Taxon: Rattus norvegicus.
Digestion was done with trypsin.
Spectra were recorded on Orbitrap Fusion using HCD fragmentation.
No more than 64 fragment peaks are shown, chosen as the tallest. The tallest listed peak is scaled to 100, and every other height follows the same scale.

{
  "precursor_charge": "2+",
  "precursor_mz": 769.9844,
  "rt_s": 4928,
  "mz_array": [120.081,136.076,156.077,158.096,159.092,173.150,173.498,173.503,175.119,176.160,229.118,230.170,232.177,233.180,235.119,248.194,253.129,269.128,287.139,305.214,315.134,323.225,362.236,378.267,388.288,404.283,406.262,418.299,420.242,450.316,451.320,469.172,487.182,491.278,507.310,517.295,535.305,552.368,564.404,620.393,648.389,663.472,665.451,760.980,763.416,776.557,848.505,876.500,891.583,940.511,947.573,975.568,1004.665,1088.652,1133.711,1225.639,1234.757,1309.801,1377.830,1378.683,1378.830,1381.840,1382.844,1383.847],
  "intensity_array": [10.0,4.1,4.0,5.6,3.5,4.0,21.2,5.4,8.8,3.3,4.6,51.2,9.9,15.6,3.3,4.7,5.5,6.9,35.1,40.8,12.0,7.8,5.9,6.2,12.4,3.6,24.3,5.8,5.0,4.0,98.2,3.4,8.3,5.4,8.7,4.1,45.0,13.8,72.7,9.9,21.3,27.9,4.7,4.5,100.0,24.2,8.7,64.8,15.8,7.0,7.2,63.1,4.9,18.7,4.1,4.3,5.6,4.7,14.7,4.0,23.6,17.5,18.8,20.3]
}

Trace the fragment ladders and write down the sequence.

Precursor (2+) at m/z 769.9844: neutral mass 1537.954 Da.

The y series goes from the C-terminus, and its starting value is water plus a proton (19.018):
y1 451.320: +432.302 = K(+304.21)
y2 564.404: +113.084 = L/I
y3 663.472: +99.068 = V
y4 776.557: +113.085 = L/I
y5 891.583: +115.026 = D
y6 1004.665: +113.082 = L/I
y7 1133.711: +129.046 = E
Between the last y ion and the whole peptide (MH+): 405.25 = T with the terminal +304.21

b ladder, starting at 1.007 for a proton, read from the N-terminus:
b1 406.262: +405.255 = T with the terminal +304.21
b2 535.305: +129.043 = E
b3 648.389: +113.084 = L/I
b4 763.416: +115.027 = D
b5 876.500: +113.084 = L/I
b6 975.568: +99.068 = V
b7 1088.652: +113.084 = L/I
Mass difference, last b ion to MH+ minus H2O: 432.30 = K(+304.21)

Record: peptide [TMTpro]-TEIDLVLK[TMTpro], matched; mass 1537.958 Da, calculated. These steps cannot tell L from I.

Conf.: 99%
Matched peaks: 229.118 = internal ID | 305.214 = tag ion | 378.267 = a1 | 406.262 = b1 | 451.320 = y1 | 507.310 = a2 | 517.295 = b2-18 | 535.305 = b2 | 564.404 = y2 | 620.393 = a3 | 648.389 = b3 | 663.472 = y3 | 760.980 = precursor-18^2 | 763.416 = b4 | 776.557 = y4 | 848.505 = a5 | 876.500 = b5 | 891.583 = y5 | 947.573 = a6 | 975.568 = b6 | 1004.665 = y6 | 1088.652 = b7 | 1133.711 = y7